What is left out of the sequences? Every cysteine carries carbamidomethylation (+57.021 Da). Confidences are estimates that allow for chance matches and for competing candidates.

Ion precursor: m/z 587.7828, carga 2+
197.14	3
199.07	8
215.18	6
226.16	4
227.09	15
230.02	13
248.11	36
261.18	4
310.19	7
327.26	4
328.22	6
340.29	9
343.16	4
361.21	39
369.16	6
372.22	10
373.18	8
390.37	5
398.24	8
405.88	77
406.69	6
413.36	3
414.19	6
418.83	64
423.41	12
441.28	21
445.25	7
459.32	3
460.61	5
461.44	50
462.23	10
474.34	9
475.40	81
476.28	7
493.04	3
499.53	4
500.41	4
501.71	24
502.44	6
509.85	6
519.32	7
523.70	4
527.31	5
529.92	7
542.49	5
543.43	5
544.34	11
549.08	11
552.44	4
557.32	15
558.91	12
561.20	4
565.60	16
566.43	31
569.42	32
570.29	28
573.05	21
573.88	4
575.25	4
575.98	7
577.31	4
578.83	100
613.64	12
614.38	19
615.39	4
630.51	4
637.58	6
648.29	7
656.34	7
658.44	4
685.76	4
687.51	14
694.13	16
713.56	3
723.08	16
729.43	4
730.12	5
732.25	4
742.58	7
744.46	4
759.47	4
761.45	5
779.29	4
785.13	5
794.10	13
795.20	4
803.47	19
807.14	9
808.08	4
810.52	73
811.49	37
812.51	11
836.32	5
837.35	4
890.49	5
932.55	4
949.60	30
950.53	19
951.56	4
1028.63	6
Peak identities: y2 +NK (261.18), y3 +E (390.37), y4 +E (519.32), y5 +E (648.29), y6 +L (761.45), y7 +E (890.49), b3 +(+43.01)-LQE (414.19), b4 +L (527.31), b5 +E (656.34), y3-18 or y6-18^2+ (372.22), p-18^2+ (578.83)
Assignment: (+43.01)-LQELEEENK (prob. 0.40)
Observed mass: 1173.551 Da

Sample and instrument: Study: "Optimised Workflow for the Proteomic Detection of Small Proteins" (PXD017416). Species sampled: Bacillus subtilis subsp. subtilis str. 168. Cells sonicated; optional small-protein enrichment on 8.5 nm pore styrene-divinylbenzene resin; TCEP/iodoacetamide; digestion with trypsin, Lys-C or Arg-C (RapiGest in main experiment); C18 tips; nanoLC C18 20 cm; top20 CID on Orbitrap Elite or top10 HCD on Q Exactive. Digestion: trypsin. How were the ions fragmented? By CID. Fragment m/z values are accurate only to about 0.5.